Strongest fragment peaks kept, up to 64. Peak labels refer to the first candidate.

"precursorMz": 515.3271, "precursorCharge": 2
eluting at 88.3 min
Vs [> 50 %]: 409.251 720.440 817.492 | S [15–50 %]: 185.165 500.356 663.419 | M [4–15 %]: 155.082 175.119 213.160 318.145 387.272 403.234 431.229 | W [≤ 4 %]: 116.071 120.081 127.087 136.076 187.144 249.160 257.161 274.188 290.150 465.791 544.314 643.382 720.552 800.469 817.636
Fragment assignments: y1 175.119, y2 274.188, y3 387.272, y4 500.356, y5 663.419, y6 720.440, y7 817.492, y7++ 409.251, y8++ 465.791, b2 213.160, b6 643.382, y2-NH3 257.161, y7-NH3 800.469, a2 185.165, PG-CO internal 127.087, PG internal 155.082, PGY internal 318.145, LPGY internal 431.229, PGYIL internal 544.314, imm(Y) 136.076
Ranked matches:
#1 VLPGYILVR - 99%
Mods: none
Formula: C50H84N12O11
Calculated mass: 1028.6383 Da
Precursor error: +1.4 ppm
Bond coverage: 8 of 8
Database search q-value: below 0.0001
Residues whose order the peaks leave open: none

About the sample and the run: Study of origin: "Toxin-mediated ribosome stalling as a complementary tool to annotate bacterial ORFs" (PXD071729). This one is from Mycobacterium tuberculosis H37Rv. Peptides were generated by digestion with trypsin. Mass spectrometer used: Orbitrap Eclipse.